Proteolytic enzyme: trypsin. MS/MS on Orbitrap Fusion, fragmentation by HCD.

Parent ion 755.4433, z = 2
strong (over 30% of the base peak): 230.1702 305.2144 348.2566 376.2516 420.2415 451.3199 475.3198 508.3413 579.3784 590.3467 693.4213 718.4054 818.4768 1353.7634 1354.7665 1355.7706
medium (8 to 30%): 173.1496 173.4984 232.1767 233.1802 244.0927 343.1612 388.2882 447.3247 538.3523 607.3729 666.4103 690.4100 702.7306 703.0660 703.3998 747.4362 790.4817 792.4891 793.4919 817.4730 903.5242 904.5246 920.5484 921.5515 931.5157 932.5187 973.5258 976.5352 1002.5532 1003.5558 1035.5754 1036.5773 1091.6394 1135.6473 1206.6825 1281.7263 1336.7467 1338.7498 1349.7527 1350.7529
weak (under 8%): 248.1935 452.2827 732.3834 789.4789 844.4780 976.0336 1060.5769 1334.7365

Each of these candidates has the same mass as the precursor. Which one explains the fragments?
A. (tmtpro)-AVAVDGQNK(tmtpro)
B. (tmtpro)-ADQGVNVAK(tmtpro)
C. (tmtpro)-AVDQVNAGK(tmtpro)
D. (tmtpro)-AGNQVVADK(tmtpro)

It's C: (tmtpro)-AVDQVNAGK(tmtpro).

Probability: 90%
Annotated peaks:
451.3199	y(1)
508.3413	y(2)
579.3784	y(3)
693.4213	y(4)
792.4891	y(5)
920.5484	y(6)
1035.5754	y(7)
376.2516	b(1)
475.3198	b(2)
590.3467	b(3)
718.4054	b(4)
817.4730	b(5)
931.5157	b(6)
1002.5532	b(7)
903.5242	y(6)-NH3
348.2566	a(1)
447.3247	a(2)
690.4100	a(4)
789.4789	a(5)
244.0927	int(DQ)
343.1612	int(VDQ)
305.2144	tag ion
904.5246	y(6)-NH3 13C